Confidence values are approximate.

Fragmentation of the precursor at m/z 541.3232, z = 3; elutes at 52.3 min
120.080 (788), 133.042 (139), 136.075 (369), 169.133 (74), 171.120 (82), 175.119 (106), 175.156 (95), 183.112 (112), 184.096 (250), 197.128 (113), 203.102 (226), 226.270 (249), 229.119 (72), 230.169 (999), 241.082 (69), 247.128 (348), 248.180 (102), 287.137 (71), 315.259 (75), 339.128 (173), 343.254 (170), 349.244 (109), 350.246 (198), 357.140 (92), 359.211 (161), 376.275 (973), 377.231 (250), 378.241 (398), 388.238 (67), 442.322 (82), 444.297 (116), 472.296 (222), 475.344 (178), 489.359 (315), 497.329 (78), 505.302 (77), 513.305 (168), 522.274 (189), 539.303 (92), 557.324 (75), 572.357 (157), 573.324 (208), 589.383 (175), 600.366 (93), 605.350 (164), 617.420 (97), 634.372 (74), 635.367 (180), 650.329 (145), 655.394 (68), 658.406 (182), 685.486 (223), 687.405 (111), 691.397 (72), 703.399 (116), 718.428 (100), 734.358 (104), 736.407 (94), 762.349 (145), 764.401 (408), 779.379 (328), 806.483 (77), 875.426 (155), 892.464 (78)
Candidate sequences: {"(tmt)-LEYEIQQLK(tmt)": 0.99}
Elemental formula: C69[13C]8H126N14[15N]2O21
Calculated mass: 1620.9493 Da
Share of listed intensity explained: 32%
Bond coverage: 6 of 8
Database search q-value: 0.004
Protein match: Kinesin-like protein KIF16B (KIF16B, Q96L93)
Precursor neutral mass: 1620.948 Da
Annotation: 376.28 is y1 | 489.36 is y2 | 617.42 is y3 | 343.25 is b1 | 472.30 is b2 | 764.40 is b4 | 315.26 is a1 | 444.30 is a2 | 736.41 is a4 | 136.08 is imm(Y) | 230.17 is tag ion

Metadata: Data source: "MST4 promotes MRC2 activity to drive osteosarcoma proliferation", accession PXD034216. Sample from Homo sapiens. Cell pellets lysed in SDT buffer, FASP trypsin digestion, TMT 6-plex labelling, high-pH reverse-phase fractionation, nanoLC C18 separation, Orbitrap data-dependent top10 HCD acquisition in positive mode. Sample details: strain: SaOS-2; material: osteosarcoma cells; tmt mix: MST4 overexpression and empty vector control, three replicates each. Protease for the digest: trypsin. Acquired on Orbitrap Fusion with HCD.